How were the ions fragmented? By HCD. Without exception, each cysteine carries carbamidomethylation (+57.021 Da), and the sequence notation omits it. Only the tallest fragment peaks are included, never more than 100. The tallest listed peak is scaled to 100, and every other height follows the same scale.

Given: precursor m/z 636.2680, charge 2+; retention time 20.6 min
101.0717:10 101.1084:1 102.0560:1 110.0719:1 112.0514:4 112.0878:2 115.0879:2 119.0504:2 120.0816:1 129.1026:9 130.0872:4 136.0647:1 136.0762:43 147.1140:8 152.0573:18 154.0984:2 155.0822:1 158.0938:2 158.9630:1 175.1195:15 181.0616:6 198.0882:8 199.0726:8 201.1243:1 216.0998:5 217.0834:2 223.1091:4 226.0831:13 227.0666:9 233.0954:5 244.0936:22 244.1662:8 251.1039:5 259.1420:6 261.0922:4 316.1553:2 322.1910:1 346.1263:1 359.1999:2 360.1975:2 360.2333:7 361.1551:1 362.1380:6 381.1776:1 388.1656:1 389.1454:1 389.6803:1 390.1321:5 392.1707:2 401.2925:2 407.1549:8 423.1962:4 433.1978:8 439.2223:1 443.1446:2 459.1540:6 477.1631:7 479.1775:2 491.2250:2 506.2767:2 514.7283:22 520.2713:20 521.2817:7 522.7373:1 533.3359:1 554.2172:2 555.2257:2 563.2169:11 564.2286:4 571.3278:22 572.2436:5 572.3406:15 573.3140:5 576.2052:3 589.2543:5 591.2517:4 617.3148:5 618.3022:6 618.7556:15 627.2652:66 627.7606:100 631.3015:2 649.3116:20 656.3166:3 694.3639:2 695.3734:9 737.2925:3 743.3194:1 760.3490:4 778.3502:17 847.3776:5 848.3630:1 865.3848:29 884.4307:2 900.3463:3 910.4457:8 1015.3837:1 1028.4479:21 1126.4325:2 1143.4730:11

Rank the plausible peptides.
QDYSEECGRK
How sure: very strong, 99%

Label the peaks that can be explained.
101.0717 a1, 101.1084 K immonium, 102.0560 E immonium, 112.0878 R-NH3 immonium, 129.1026 y1-H2O, 130.0872 y1-NH3, 136.0762 Y immonium, 147.1140 y1, 199.0726 internal-SE-H2O, 216.0998 a2, 217.0834 internal-SE, 223.1091 internal-YS-CO, 226.0831 b2-H2O, 227.0666 b2-NH3, 244.0936 b2, 251.1039 internal-YS, 316.1553 y5-H2O++, 346.1263 internal-SEE, 360.2333 y3, 389.1454 b3-H2O, 389.6803 y6++, 390.1321 b3-NH3, 407.1549 b3, 433.1978 y7++, 477.1631 b4-NH3, 514.7283 y8++, 520.2713 y4, 554.2172 b9-H2O++, 563.2169 b9++, 572.2436 y9++, 627.2652 p-H2O++, 627.7606 p-NH3++, 631.3015 y5-H2O, 649.3116 y5, 760.3490 y6-H2O, 778.3502 y6, 847.3776 y7-H2O, 848.3630 y7-NH3, 865.3848 y7, 1028.4479 y8, 1126.4325 y9-NH3, 1143.4730 y9

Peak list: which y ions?
y1, y3, y4, y5, y6, y7, y8 and y9.